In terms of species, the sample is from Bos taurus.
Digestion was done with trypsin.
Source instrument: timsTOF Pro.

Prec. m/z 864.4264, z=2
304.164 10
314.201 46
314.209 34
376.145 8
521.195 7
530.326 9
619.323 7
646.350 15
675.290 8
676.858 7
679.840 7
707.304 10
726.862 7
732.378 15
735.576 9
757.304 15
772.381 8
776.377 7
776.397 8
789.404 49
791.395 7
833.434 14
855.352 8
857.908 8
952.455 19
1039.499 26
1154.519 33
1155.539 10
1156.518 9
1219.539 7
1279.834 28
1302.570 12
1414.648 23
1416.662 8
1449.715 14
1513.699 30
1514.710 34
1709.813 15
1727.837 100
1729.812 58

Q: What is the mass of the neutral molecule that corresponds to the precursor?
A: 1726.838 Da, which is the difference m/z − 1.00728 multiplied by 2.

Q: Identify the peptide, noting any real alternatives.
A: TIVLM(ox)DSYGSDLLER
Est. probability: 0.99
Other candidates: none close

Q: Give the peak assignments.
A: [(304.16, "y2"), (314.21, "b3"), (530.33, "y4"), (732.38, "y6"), (772.38, "y7-17"), (776.38, "b7"), (789.40, "y7"), (952.46, "y8"), (1039.50, "y9"), (1154.52, "y10"), (1414.65, "y12"), (1449.72, "y13-64"), (1513.70, "y13"), (1514.71, "y13 13C"), (1727.84, "parent")]